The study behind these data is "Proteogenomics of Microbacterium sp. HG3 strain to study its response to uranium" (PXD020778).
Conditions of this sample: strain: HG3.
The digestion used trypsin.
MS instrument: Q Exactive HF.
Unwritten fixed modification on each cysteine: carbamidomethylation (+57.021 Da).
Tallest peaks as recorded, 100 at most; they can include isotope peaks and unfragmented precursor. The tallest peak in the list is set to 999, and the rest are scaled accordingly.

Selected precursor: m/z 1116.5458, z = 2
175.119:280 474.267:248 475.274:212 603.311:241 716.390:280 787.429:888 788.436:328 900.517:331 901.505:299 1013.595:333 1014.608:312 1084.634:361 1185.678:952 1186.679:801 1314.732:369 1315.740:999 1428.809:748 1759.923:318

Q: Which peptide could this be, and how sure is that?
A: ESGAEDSELETALLAIEAVER (0.99)

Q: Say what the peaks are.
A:
175.119	y1
474.267	y4
603.311	y5
716.390	y6
787.429	y7
788.436	y7 isotope
900.517	y8
1013.595	y9
1084.634	y10
1185.678	y11
1186.679	y11 isotope
1314.732	y12

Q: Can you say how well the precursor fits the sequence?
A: Theoretical m/z 1116.5475; mass error -1.5 ppm.

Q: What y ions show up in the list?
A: y1, y4, y5, y6, y7, y8, y9, y10, y11 and y12.

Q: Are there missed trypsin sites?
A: There are none.

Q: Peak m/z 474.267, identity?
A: Ion y4 is the peak at m/z 474.267: the last 4 residues (AVER), charge 1+.